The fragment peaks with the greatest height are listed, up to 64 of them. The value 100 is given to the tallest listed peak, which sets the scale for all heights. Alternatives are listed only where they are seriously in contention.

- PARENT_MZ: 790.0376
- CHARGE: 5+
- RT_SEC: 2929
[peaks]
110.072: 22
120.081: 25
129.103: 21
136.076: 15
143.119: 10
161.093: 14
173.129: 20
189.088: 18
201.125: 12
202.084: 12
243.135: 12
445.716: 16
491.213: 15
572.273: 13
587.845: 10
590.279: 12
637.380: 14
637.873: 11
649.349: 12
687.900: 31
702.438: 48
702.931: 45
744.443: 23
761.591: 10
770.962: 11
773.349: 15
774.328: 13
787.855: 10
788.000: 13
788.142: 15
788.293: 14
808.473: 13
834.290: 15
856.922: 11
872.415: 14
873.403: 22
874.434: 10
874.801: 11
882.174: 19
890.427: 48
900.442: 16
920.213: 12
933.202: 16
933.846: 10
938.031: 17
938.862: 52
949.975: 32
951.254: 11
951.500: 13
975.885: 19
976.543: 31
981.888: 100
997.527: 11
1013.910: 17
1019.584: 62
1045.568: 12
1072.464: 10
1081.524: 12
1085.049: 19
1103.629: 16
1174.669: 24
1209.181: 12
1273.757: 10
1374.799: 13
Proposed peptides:
#1 STSNTVSNVIEGLNISLKDVGTTQLTVATDIEKIKEK 90%
Theoretical neutral mass: 3945.1158 Da; Mass error: +9.1 ppm; Matched intensity: 54%; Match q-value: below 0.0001; From protein: Flagellar hook-associated protein 2 (DVU_0863, Q72DR6); Species: Nitratidesulfovibrio vulgaris; Neutral mass: 3945.152 Da
Fragment matches: 129.103 is y1-H2O; 161.093 is a2; 173.129 is TV-CO internal; 189.088 is b2; 201.125 is TV internal; 202.084 is SN internal; 243.135 is IE internal; 491.213 is b5; 572.273 is b6-H2O; 587.845 is y10(2+); 590.279 is b6; 637.380 is y11(2+); 687.900 is y12(2+); 744.443 is y13(2+); 773.349 is b8-H2O; 774.328 is b8-NH3; 808.473 is y14(2+); 872.415 is b9-H2O; 873.403 is b9-NH3; 882.174 is y24(3+); 890.427 is b9; 938.031 is y17(2+); 938.862 is y26(3+); 981.888 is y27(3+); 1019.584 is y28(3+); 1103.629 is y9; 1174.669 is y10; 1209.181 is y22(2+); 1273.757 is y11; 1374.799 is y12

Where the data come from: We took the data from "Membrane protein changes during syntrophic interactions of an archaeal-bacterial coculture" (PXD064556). Species in the dataset: Nitratidesulfovibrio vulgaris str. Hildenborough and Methanococcus maripaludis S2. Recorded for this sample: material: whole cells; medium: CCMA medium, anaerobic, 37 °C; time: stationary phase. The peptides result from digestion with trypsin. Recorded with HCD fragmentation (instrument: Orbitrap Exploris 480).